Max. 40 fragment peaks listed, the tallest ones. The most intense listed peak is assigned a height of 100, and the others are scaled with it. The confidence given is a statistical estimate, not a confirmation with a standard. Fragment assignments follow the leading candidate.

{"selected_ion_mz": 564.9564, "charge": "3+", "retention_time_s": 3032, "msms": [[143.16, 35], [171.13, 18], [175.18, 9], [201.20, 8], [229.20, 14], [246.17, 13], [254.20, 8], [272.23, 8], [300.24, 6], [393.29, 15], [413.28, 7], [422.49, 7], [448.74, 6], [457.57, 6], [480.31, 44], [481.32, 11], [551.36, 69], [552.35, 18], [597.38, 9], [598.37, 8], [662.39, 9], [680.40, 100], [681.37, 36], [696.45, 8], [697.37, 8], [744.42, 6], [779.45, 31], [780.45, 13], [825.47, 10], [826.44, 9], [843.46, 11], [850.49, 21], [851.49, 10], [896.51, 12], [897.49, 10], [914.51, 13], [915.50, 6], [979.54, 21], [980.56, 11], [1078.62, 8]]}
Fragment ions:
- y1, 175.18
- y2, 246.17
- y3, 393.29
- y4, 480.31
- y5, 551.36
- y6, 680.40
- y7, 779.45
- y8, 850.49
- y9, 979.54
- y10, 1078.62
- b2, 171.13
- b3, 272.23
- b9, 843.46
- b9(2+), 422.49
- b10, 914.51
- y6-H2O, 662.39
- b3-H2O, 254.20
- b7-H2O, 597.38
- b8-H2O, 696.45
- b9-H2O, 825.47
- b9-H2O(2+), 413.28
- b10-H2O, 896.51
- b10-H2O(2+), 448.74
- a2, 143.16
- y2-NH3 or b5(2+), 229.20
- y4 isotope, 481.32
- y5 isotope, 552.35
- y6 isotope, 681.37
- y7 isotope, 780.45
- y8 isotope, 851.49
- b10 isotope, 915.50
- y9 isotope, 980.56
What it could be:
#1 GLTANSAVEAVEASFAR (99%)
Modified residues: none
Chemical formula: C72H117N21O26
Theoretical neutral mass: 1691.8479 Da
Cleavages seen: 12 of 16
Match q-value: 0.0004
Organism: Ruminiclostridium cellulolyticum

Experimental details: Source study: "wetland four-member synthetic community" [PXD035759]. Conditions of this sample: organism: Ruminiclostridium cellulolyticum + Desulfovibrio vulgaris + Methanospirillum hungatei + Methanosaeta concilii; strain: H10 + Hildenborough + JF-1 + GP6; material: cells (quad-culture cell pellet); medium: modified VM medium with 10 g/L cellulose. Cleavage enzyme: trypsin. Acquisition details: instrument LTQ Orbitrap Elite, fragmentation HCD. Expect fragment mass errors of up to 0.5 m/z.